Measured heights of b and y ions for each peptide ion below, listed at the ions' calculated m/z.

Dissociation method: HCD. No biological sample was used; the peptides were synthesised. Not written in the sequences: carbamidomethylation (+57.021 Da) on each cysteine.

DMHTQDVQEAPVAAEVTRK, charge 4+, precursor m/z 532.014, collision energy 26
147.113 70 y1
324.194 93 y9+++
352.208 29 y6++
364.637 269 b6++
384.134 71 b3
387.727 54 y7++
404.262 26 y3
414.171 104 b7++
433.574 80 y12+++
466.596 24 y13+++
478.201 82 b8++
485.181 49 b4
485.788 840 y9++
503.330 78 y4
521.306 510 y10++
542.722 89 b9++
585.828 868 y11++
613.240 113 b5
649.857 782 y12++
699.391 30 y13++
703.410 139 y6
728.267 999 b6
774.447 220 y7
827.335 308 b7
873.515 30 y8
955.394 31 b8
970.568 154 y9
1041.605 50 y10

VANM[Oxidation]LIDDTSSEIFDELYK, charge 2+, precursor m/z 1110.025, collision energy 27
147.113 151 y1
285.156 224 b3
310.176 239 y2
423.260 127 y3
432.191 450 b4
545.275 529 b5
552.303 217 y4
658.359 334 b6
667.330 229 y5
773.386 164 b7
814.398 443 y6
888.413 86 b8
927.482 197 y7
1056.525 93 y8
1143.557 216 y9
1230.589 331 y10
1331.637 253 y11
1446.663 266 y12
1561.690 999 y13
1674.775 454 y14

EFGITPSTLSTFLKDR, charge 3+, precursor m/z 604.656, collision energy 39
175.119 538 y1
277.118 110 b2
290.146 139 y2
334.140 128 b3
390.224 24 y6++
418.241 220 y3
433.740 78 y7++
490.282 65 y8++
531.325 229 y4
540.806 86 y9++
584.322 157 y10++
632.848 321 y11++
678.393 303 y5
683.372 109 y12++
779.441 358 y6
866.473 999 y7
979.557 391 y8
1080.605 273 y9
1167.637 409 y10
1264.690 192 y11

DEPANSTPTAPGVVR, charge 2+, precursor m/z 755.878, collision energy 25
175.119 16 y1
245.077 45 b2
274.187 21 y2
342.130 39 b3
373.256 2 y3
398.737 9 y8++
413.167 42 b4
430.277 5 y4
449.261 2 y9++
527.210 50 b5
527.330 161 y5
549.799 4 y11++
585.317 4 y12++
598.367 28 y6
614.242 53 b6
633.844 999 y13++
698.365 4 y14++
699.415 15 y7
715.289 62 b7
796.468 674 y8
897.515 139 y9
913.390 4 b9
984.547 115 y10
1081.480 28 b11
1098.590 80 y11
1169.627 22 y12
1266.680 15 y13